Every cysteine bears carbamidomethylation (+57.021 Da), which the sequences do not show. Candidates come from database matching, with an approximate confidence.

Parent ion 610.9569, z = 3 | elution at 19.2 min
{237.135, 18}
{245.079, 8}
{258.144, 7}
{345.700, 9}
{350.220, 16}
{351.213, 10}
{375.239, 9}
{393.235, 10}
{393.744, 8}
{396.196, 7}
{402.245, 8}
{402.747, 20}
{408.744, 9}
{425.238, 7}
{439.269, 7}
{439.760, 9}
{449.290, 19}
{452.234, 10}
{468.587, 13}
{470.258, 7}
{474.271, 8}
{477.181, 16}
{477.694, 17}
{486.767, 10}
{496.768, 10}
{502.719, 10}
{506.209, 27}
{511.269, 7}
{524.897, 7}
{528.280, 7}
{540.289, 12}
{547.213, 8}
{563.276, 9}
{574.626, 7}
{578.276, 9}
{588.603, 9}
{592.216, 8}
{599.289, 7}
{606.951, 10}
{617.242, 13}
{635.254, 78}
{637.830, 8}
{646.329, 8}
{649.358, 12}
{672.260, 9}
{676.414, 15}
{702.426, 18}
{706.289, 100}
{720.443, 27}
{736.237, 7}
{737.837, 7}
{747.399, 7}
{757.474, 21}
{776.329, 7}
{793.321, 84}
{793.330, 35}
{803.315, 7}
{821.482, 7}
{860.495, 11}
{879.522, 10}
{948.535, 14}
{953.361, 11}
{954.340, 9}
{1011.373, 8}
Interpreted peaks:
| m/z | ion |
|---|---|
| 237.14 | int VH |
| 245.08 | int ED |
| 258.14 | y2-H2O |
| 350.22 | b3 |
| 402.25 | b8-H2O^2+ |
| 439.76 | b9^2+ |
| 449.29 | b4 |
| 477.18 | y8^2+ |
| 506.21 | y4 |
| 547.21 | y10-H2O^2+ |
| 617.24 | y5-H2O |
| 635.25 | y5 |
| 702.43 | b7-H2O |
| 706.29 | y6 |
| 720.44 | b7 |
| 793.32 | y7 |
| 821.48 | b8 |
| 860.50 | b9-H2O |
| 953.36 | y8 |
Candidate peptides:
1) IVHVIGTTGCSAEDDEK (prob. 99%)
Molecular formula: C75H123N21O30S | Calculated mass: 1829.8465 Da | Backbone bonds with an ion: 9 of 16 | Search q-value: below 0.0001 | Precursor neutral mass: 1829.849 Da

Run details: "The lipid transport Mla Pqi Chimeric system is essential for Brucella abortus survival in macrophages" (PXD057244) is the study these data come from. Organism of origin: Brucella abortus. Sample conditions: material: cell lysate; extract: Strep-tag affinity pull-down of MpcA (MagStrep XT beads). Proteins were subjected to digestion with trypsin. Data acquired on timsTOF Pro.